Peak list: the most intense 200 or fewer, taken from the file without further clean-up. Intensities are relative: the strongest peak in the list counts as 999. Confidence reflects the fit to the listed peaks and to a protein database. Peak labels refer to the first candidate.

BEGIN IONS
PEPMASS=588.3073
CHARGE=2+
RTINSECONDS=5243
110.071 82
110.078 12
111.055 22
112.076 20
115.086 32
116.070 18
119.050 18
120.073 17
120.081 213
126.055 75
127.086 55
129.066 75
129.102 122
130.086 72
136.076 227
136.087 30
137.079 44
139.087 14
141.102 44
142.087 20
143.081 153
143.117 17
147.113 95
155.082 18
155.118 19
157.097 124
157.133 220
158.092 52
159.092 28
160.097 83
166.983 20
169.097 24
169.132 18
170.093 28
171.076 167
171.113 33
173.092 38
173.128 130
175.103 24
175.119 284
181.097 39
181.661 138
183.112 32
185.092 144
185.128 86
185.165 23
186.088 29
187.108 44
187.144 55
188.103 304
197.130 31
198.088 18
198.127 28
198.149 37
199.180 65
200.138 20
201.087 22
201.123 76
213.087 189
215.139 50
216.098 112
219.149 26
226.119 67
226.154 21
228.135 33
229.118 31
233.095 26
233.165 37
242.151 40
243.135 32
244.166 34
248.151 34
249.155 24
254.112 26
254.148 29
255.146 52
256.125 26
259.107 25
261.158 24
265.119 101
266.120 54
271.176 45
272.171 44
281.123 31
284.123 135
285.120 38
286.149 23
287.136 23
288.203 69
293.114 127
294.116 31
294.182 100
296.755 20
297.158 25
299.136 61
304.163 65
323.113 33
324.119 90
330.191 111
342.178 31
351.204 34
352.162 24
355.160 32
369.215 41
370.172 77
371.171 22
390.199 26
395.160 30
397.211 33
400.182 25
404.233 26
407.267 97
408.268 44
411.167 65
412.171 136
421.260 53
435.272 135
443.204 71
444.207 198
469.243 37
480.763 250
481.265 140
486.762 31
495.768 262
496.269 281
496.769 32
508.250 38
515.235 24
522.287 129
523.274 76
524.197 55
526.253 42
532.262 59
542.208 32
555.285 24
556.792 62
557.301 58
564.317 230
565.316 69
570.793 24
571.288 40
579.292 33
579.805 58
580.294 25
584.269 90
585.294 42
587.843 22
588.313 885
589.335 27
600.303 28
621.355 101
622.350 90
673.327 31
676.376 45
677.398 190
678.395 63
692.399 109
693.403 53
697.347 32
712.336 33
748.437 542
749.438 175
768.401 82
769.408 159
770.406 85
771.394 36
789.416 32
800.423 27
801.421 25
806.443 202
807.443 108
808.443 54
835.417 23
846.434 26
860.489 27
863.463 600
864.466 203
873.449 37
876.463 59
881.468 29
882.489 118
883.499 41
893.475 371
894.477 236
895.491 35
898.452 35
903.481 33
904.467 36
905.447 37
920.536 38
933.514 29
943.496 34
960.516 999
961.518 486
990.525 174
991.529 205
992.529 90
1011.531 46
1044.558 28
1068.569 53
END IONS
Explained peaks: {"175.119": "y1 +R", "288.203": "y2 +I", "435.272": "y3 +F", "564.317": "y4 +E", "677.398": "y5 +L", "748.437": "y6 +A", "863.463": "y7 +D", "960.516": "y8 +P", "480.763": "y8++", "216.098": "b2 +NT", "158.092": "y1-NH3", "271.176": "y2-NH3", "846.434": "y7-NH3", "943.496": "y8-NH3", "198.088": "b2-H2O", "188.103": "a2", "284.123": "PDA internal", "397.211": "PDAL internal", "526.253": "PDALE internal", "120.081": "imm F", "481.265": "y8++ iso1", "565.316": "y4 iso1", "678.395": "y5 iso1", "749.438": "y6 iso1", "864.466": "y7 iso1", "961.518": "y8 iso1"}
Best candidate: NTPDALEFIR (confidence 99%)
Modified residues: none; Calculated monoisotopic mass: 1174.5982 Da; Precursor mass error: +1.5 ppm; From protein: Enoyl-CoA hydratase EchA2 (Enoyl hydrase) (Unsaturated acyl-CoA hydratase) (Crotonase) (echA2, O07179); Residues: 253-262; Protein's organism: Mycobacterium tuberculosis; Precursor neutral mass: 1174.600 Da; Stretches of unproven order: N1-T2
Further peaks fit a co-eluting peptide: LAPSNAVDLFK, 2+, precursor 587.83. Ions: y1 147.113, b2 185.128, y2 294.182, b4 369.215, y3 407.267, y6 692.399, y7 806.443, y8 893.475, y9 990.525

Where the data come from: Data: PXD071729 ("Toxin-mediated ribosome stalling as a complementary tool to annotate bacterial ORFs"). Source organism: Mycobacterium tuberculosis H37Rv. Protein cleavage by trypsin. Instrument used: Orbitrap Eclipse.